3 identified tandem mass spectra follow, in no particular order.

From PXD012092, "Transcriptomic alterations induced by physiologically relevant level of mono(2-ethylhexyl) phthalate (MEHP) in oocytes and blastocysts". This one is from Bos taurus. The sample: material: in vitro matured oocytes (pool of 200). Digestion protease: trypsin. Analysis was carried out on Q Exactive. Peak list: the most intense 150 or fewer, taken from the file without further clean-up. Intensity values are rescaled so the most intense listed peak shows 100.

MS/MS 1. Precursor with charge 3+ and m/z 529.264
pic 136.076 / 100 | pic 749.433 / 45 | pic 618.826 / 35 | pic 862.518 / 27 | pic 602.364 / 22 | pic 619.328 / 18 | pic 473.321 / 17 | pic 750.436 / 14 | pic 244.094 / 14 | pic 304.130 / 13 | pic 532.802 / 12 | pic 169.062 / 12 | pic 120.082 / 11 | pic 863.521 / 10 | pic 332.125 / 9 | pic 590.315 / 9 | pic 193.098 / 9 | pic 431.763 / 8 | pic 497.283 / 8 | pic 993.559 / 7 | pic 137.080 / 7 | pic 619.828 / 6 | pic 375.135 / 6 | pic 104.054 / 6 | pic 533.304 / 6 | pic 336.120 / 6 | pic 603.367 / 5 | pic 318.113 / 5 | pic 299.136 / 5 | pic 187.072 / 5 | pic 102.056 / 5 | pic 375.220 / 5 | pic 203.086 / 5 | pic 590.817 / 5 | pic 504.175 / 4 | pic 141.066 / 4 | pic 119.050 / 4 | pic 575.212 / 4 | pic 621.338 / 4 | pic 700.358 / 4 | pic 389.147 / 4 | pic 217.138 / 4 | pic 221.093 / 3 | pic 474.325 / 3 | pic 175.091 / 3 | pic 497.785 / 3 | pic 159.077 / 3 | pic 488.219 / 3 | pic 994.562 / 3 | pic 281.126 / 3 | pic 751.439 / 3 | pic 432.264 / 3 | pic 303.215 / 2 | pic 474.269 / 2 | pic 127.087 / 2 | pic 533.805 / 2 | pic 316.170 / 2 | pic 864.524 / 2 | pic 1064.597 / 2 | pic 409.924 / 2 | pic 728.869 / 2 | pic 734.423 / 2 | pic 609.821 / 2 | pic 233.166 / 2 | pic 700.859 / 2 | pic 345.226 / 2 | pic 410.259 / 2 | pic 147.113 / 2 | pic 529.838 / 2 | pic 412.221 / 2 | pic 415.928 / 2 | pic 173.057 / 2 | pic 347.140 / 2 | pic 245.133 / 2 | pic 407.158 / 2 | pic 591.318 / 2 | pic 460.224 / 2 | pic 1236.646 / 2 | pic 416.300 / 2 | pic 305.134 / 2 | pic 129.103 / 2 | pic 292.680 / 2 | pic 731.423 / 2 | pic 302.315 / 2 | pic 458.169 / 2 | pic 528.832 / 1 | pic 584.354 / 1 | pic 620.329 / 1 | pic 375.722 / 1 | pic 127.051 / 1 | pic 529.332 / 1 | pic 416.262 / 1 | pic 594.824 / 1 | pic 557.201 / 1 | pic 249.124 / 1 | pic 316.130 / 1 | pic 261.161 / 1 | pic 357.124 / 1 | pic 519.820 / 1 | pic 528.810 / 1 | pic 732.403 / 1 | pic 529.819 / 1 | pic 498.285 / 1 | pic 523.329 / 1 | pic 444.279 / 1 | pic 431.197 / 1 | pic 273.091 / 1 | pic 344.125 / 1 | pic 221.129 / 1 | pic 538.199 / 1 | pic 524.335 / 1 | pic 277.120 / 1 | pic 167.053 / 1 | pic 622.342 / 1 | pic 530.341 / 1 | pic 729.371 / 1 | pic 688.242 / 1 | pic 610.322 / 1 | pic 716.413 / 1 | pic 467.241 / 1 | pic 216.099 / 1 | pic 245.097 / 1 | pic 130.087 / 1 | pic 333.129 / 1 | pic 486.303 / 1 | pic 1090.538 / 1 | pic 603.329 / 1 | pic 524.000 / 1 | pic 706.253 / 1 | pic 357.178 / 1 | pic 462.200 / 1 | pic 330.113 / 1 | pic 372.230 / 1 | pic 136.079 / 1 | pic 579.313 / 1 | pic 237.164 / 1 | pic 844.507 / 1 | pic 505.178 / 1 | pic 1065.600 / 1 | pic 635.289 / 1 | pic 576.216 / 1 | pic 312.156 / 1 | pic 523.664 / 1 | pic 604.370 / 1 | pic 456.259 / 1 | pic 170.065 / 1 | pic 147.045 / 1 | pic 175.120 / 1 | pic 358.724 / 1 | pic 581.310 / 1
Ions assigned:
- y1+ +K, 147.113
- y2+ +R, 303.215
- y3+ +L, 416.300
- y4+ +G, 473.321
- y4++, 237.164
- y5+ +E, 602.364
- y6+ +F, 749.433
- y6++, 375.220
- y7+ +L, 862.518
- y7++, 431.763
- y8+ +M, 993.559
- y8++, 497.283
- y9+ +A, 1064.597
- y9++, 532.802
- y10++ +D, 590.315
- y11+ +G, 1236.646
- y11++, 618.826
- y12++ +Y, 700.358
- y12+++, 467.241
- y13++ +G, 728.869
- b2+ +EG, 187.072
- b4+ +YG, 407.158
- y1-H2O+, 129.103
- y1-NH3+, 130.087
- y5-H2O+, 584.354
- y5-H2O++, 292.680
- y6-H2O+, 731.423
- y6-NH3+, 732.403
- y7-H2O+, 844.507
- y10-H2O++, 581.310
- y11-H2O++, 609.821
- b2-H2O+, 169.062
- b3-H2O+, 332.125
- b4-H2O+, 389.147
- b5-H2O+, 504.175
- b6-H2O+, 575.212
- b7-H2O+, 706.253
- a1+, 102.056
- a2+, 159.077
- internal GD, 173.057
- internal AM-CO, 175.091
- internal GY-CO, 193.098
- internal AM, 203.086
- internal ML-CO, 217.138
- internal GY, 221.093
- internal LF-CO, 233.166
- internal GDA, 244.094
- internal ML, 245.133
- internal FE-CO, 249.124
- internal LF, 261.161
- internal FE, 277.120
- internal AML, 316.170
- internal DAM, 318.113
- internal YGD, 336.120
- internal GDAM, 375.135
- internal DAML, 431.197
- internal EGLR, 456.259
- imm(M), 104.054
- imm(F), 120.082
- imm(Y), 136.076
- imm(Y) M+1, 137.080
- b2-H2O+ M+1, 170.065
- internal GDA M+1, 245.097
- b3-H2O+ M+1, 333.129
- y6++ M+1, 375.722
- y7++ M+1, 432.264
- y4+ M+1, 474.325
- y8++ M+1, 497.785
- y8++ M+2, 498.285
- b5-H2O+ M+1, 505.178
- y9++ M+1, 533.304
- y9++ M+2, 533.805
- b6-H2O+ M+1, 576.216
- y10++ M+1, 590.817
- y10++ M+2, 591.318
- y5+ M+1, 603.367
- y5+ M+2, 604.370
- y11-H2O++ M+1, 610.322
- y11++ M+1, 619.328
- y11++ M+2, 619.828
- y11++ M+3, 620.329
- y12++ M+1, 700.859
- y13++ M+1, 729.371
- y6+ M+1, 750.436
- y6+ M+2, 751.439
- y7+ M+1, 863.521
- y7+ M+2, 864.524
- y8+ M+1, 994.562
- y9+ M+1, 1065.600
Best match: EGYGDAMLFEGLRK
Assignment confidence: 99%
Alternative assignments: nothing close
Protein match: Protein-arginine deiminase (PADI6, A0AAA9TGP5); Taxon: Bos taurus; Residues whose order the peaks leave open: none

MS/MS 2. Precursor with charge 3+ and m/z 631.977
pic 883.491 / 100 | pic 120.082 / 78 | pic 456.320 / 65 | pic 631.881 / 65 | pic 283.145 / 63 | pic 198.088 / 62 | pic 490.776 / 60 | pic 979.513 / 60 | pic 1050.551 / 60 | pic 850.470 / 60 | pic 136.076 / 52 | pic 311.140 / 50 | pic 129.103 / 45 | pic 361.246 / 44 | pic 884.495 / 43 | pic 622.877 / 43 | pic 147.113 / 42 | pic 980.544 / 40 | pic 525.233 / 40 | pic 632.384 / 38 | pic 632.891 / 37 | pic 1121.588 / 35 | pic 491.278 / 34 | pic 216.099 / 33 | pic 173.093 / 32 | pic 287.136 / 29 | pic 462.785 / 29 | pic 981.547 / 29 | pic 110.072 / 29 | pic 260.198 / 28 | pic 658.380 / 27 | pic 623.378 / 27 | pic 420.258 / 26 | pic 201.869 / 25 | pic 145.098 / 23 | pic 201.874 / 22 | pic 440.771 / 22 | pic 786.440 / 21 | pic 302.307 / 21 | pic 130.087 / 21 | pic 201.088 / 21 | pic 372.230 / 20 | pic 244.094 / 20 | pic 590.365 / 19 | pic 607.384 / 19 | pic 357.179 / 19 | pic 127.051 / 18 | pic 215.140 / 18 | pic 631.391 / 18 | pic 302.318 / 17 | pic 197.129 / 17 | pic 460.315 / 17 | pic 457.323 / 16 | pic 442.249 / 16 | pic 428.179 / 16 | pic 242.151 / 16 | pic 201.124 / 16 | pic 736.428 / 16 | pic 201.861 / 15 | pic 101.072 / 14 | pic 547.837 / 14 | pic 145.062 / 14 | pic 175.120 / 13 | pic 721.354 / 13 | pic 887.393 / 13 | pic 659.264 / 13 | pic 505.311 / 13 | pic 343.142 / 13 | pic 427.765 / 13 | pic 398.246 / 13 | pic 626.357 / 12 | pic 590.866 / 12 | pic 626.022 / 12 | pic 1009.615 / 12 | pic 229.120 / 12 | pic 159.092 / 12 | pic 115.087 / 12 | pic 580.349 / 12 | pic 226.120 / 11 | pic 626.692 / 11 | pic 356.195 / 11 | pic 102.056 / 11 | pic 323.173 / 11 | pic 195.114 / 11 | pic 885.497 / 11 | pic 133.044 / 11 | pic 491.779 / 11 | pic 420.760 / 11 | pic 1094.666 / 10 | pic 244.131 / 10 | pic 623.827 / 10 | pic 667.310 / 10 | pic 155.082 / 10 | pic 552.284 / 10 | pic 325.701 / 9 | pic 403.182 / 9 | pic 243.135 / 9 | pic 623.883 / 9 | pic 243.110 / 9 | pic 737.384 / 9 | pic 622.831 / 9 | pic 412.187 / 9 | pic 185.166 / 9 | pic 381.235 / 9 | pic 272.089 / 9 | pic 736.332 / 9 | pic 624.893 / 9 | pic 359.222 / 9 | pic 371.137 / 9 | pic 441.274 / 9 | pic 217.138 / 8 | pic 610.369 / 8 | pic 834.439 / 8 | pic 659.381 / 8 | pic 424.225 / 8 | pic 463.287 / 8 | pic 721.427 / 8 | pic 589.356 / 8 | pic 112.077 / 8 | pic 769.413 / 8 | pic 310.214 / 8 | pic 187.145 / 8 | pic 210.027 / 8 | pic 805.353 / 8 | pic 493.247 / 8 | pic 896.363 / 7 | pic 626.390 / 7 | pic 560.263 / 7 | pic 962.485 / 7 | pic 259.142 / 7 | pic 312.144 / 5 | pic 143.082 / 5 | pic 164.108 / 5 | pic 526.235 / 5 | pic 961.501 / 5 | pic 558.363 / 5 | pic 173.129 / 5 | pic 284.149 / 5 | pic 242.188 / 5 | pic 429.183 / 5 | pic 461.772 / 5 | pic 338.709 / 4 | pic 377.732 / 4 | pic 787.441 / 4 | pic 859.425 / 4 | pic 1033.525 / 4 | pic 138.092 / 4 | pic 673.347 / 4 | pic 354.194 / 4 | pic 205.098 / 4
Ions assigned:
- y1+ +K, 147.113
- y2+ +L, 260.198
- y4+ +PV, 456.320
- y6+ +SD, 658.380
- y7+ +Q, 786.440
- y8+ +P, 883.491
- y8++, 442.249
- y9+ +P, 980.544
- y9++, 490.776
- b2+ +FY, 311.140
- b3+ +L, 424.225
- b4+ +Q, 552.284
- b5+ +D, 667.310
- y1-H2O+, 129.103
- y1-NH3+, 130.087
- y2-H2O+, 242.188
- y7-NH3+, 769.413
- y10-NH3+, 1050.551
- b7-H2O+, 896.363
- a2+, 283.145
- internal PVL, 310.214
- internal PPQ, 323.173
- internal LQD, 357.179
- internal PQSD, 428.179
- internal PPQSD, 525.233
- imm(Q), 101.072
- imm(F), 120.082
- imm(C(cam)), 133.044
- imm(Y), 136.076
- a2+ M+1, 284.149
- b2+ M+1, 312.144
- internal PQSD M+1, 429.183
- y4+ M+1, 457.323
- y9++ M+1, 491.278
- y9++ M+2, 491.779
- internal PPQSD M+1, 526.235
- y6+ M+1, 659.381
- y7+ M+1, 787.441
- y8+ M+1, 884.495
- y8+ M+2, 885.497
- y9+ M+1, 981.547
Best match: FYLQDC(+57.02)SPPQSDPVLK
Assignment confidence: 99%
Alternative assignments: nothing close
Protein match: Glyoxalase domain-containing protein 4 (GLOD4, A0AAF6DM94); Taxon: Bos taurus; Residues whose order the peaks leave open: F1-Y2, C6-S7, S11-D12, P13-V14

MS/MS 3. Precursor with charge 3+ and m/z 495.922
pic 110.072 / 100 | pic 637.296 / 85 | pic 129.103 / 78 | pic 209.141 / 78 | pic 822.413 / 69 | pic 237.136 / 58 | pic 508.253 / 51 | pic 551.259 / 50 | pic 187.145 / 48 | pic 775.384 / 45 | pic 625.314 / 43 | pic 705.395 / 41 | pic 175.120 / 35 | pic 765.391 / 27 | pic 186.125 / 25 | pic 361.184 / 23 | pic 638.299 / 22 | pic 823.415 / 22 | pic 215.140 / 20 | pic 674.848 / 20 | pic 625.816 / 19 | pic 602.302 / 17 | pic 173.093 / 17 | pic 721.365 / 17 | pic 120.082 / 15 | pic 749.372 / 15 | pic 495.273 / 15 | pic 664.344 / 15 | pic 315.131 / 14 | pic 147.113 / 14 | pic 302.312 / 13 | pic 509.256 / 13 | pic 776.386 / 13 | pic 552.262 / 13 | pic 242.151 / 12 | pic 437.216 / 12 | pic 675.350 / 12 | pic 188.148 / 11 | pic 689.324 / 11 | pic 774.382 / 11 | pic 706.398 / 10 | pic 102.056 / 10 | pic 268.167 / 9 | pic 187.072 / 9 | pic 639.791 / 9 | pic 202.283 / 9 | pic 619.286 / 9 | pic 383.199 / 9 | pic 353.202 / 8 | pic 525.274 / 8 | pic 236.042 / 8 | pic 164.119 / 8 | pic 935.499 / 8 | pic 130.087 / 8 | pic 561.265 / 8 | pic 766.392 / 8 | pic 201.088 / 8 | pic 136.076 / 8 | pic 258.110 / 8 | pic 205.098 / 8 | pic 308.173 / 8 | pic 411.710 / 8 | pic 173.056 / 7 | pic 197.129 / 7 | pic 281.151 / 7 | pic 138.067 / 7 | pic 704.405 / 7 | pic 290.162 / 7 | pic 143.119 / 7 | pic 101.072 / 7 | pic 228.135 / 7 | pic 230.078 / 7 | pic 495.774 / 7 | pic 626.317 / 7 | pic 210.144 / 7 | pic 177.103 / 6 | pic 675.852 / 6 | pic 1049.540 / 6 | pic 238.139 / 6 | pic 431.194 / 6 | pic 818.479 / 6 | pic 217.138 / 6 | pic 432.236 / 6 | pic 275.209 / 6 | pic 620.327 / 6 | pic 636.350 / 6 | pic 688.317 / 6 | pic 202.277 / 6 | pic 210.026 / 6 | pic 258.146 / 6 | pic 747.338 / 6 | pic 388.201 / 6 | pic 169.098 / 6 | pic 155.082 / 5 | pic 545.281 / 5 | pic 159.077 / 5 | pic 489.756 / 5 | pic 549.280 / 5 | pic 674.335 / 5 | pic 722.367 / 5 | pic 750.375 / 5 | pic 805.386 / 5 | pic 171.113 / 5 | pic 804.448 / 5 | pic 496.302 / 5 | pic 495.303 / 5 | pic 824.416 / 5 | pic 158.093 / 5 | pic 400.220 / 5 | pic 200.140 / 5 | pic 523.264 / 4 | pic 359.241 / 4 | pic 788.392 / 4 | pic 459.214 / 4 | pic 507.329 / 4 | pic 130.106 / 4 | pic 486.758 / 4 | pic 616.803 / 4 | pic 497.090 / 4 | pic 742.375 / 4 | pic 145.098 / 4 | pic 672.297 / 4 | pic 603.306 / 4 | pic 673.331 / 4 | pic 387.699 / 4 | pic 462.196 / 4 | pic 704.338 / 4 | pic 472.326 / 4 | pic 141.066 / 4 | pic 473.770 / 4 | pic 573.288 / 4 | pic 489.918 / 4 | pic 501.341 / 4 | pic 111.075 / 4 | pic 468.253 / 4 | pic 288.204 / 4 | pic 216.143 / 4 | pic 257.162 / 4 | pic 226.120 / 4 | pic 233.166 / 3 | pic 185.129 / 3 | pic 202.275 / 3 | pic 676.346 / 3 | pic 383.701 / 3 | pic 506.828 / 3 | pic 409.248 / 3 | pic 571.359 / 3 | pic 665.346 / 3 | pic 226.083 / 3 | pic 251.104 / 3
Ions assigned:
- y1+ +R, 175.120
- y3+ +GE, 361.184
- y4+ +F, 508.253
- y5+ +E, 637.296
- y6+ +K, 765.391
- y6++, 383.199
- y7+ +G, 822.413
- y7++, 411.710
- y8+ +L, 935.499
- y8++, 468.253
- y9+ +N, 1049.540
- y9++, 525.274
- y11++ +AE, 625.314
- y12++ +V, 674.848
- b2+ +HV, 237.136
- b3+ +A, 308.173
- b4+ +E, 437.216
- b5+ +N, 551.259
- b6+ +L, 664.344
- b7+ +G, 721.365
- b9++ +KE, 489.756
- y1-NH3+, 158.093
- y5-H2O+, 619.286
- y7-NH3+, 805.386
- y11-NH3++, 616.803
- b3-H2O+, 290.162
- b7-NH3+, 704.338
- a2+, 209.141
- a5+, 523.264
- a6+, 636.350
- parent-H2O+++, 489.918
- internal VA-CO, 143.119
- internal GE-CO, 159.077
- internal VA, 171.113
- internal AE-CO, 173.093
- internal FG-CO, 177.103
- internal GK, 186.125
- internal GE, 187.072
- internal NL-CO, 200.140
- internal AE, 201.088
- internal FG, 205.098
- internal NL, 228.135
- internal KE, 258.146
- internal AEN, 315.131
- imm(E), 102.056
- imm(H), 110.072
- imm(F), 120.082
- imm(H) M+1, 111.075
- a2+ M+1, 210.144
- b2+ M+1, 238.139
- y6++ M+1, 383.701
- y4+ M+1, 509.256
- b5+ M+1, 552.262
- y11++ M+1, 625.816
- y11++ M+2, 626.317
- y5+ M+1, 638.299
- b6+ M+1, 665.346
- y12++ M+1, 675.350
- y12++ M+2, 675.852
- b7+ M+1, 722.367
- y6+ M+1, 766.392
- y7+ M+1, 823.415
- y7+ M+2, 824.416
Best match: HVAENLGKEFGER
Assignment confidence: 99%
Alternative assignments: nothing close
Protein match: enoyl-CoA hydratase (HADHA, A0A3Q1NDR1); Taxon: Bos taurus; Residues whose order the peaks leave open: G11-E12